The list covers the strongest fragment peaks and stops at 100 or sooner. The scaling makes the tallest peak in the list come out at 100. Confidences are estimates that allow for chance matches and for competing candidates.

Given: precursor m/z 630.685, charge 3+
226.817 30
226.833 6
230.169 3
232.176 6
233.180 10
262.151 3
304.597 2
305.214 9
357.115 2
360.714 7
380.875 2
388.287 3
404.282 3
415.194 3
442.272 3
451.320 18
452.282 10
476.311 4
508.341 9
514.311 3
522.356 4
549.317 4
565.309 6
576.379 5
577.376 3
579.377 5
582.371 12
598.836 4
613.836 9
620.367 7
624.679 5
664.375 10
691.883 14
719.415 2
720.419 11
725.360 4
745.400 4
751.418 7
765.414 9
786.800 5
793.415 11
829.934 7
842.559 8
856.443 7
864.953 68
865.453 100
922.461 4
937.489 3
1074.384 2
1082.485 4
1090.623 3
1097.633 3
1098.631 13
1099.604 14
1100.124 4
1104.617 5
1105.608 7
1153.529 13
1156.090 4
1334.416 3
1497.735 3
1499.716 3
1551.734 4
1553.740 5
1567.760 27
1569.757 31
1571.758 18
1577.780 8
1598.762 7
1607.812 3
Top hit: [TMTpro]-K[TMTpro]AC[Carbamidomethyl]EEVGFVSR
Confidence: probable
Competing matches: none
Modifications: a TMTpro tag on the N-terminus, a TMTpro tag on K1 and carbamidomethylation on C3 | Chemical formula: C70[13C]14H138N18[15N]4O24S | Explained intensity: 16% | Measured neutral mass: 1889.033 Da
Peak annotations:
  262.151 y2 +SR
  565.309 y5 +GFV
  664.375 y6 +V
  793.415 y7 +E
  922.461 y8 +E
  1082.485 y9 +C[Carbamidomethyl]
  1153.529 y10 +A
  1097.633 b4
  549.317 b4++
  613.836 b5++ +E
  691.883 b7++ +VG
  765.414 b8++ +F
  624.679 parent-H2O+++
  305.214 whole tag

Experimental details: The peptides come from proteins digested with trypsin. Instrument: Orbitrap Fusion Lumos.